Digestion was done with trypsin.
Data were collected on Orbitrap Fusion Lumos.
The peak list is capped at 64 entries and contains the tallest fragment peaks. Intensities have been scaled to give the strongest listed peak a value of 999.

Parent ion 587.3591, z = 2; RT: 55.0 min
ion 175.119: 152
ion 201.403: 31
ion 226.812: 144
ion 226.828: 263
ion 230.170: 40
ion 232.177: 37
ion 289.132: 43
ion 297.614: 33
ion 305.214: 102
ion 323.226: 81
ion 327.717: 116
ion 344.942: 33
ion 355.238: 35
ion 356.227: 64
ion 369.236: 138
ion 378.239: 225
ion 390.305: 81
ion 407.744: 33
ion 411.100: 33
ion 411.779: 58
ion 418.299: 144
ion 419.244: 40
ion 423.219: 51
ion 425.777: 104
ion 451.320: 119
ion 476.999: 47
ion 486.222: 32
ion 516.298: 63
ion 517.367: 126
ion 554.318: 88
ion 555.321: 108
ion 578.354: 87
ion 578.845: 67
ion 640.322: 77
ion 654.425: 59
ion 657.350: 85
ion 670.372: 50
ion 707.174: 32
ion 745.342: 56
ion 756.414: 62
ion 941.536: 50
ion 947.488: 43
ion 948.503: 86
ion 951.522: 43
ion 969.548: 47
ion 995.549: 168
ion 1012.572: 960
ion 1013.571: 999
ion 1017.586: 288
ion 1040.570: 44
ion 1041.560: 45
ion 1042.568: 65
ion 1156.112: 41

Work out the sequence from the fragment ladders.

The neutral mass is 1172.704 Da for the 2+ precursor at m/z 587.3591.

y series from the C-terminal end, starting value H2O + H+ (19.018):
y1 175.119: +156.101 = R
y3 419.244: +244.125 = a mass that would fit F + P, or L/I + M
y5 657.350: +238.106 = a mass that would fit H + T
y6 756.414: +99.064 = V
Gap from the last y ion to MH+: 417.30 = L/I with the terminal +304.21

Starting from a proton (1.007), the b series reads from the N-terminus:
b1 418.299: +417.292 = L/I with the terminal +304.21
b2 517.367: +99.068 = V
b3 654.425: +137.058 = H

From b 654.425, y 419.244 and the neutral mass: 101.05 = T

That gives [TMTpro]-LVHT[244.125]R; these steps do not settle the rest. L = Leu or Ile.

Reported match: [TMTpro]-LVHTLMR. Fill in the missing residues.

244.125: LM, 244.125 by calculation
Its calculated mass is 1172.702 Da, and the precursor gives 1172.704.

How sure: 95%
Interpreted peaks:
175.119 y1
289.132 y2-NH3
305.214 cleaved tag
369.236 b4-H2O++
378.239 b4++
390.305 a1
418.299 b1
419.244 y3
425.777 b5-H2O++
517.367 b2
578.354 precursor-H2O++
578.845 precursor-NH3++
640.322 y5-NH3
654.425 b3
657.350 y5
756.414 y6